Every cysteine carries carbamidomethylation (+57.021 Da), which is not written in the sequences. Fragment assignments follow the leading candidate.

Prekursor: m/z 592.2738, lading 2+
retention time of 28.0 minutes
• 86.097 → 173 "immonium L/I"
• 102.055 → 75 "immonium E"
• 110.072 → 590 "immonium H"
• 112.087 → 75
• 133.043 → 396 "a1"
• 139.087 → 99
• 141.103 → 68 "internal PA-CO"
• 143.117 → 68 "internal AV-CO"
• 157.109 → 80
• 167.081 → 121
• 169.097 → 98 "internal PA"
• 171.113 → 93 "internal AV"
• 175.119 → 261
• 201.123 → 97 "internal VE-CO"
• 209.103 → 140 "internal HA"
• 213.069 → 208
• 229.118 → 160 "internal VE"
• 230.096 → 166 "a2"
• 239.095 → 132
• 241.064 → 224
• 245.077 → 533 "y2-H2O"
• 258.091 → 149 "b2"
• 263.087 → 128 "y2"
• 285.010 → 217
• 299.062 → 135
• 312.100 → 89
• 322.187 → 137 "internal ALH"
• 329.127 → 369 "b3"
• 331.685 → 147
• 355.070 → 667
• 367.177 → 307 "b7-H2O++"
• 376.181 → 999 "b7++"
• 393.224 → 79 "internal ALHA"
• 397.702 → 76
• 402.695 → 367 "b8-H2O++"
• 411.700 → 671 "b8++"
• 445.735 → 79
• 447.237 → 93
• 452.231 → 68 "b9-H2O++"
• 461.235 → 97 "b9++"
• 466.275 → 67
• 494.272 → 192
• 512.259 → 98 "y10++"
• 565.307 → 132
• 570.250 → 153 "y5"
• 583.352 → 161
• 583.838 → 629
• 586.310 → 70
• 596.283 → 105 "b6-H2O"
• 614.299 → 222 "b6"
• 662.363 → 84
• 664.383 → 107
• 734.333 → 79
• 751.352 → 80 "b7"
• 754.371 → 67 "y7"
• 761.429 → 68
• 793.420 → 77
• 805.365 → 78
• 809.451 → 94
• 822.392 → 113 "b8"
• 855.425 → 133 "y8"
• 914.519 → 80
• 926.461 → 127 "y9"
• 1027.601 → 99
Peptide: CPATALHAVED
Match probability: 99%
Modifications: only the fixed ones
Theoretical neutral mass: 1182.5339 Da
Bond coverage: 8 of 10
Source protein: Ferredoxin (FRAAL2996, Q0RLG4)
Location: 54-64
Organism: Frankia alni
Neutral mass: 1182.533 Da
Order not shown by the fragments: A5-L6, E10-D11

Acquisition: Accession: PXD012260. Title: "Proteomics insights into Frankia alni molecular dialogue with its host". The sample was taken from Frankia alni ACN14a. Sample conditions: strain: ACN14a. The proteins were cleaved with trypsin. Note that the instrument was Q Exactive.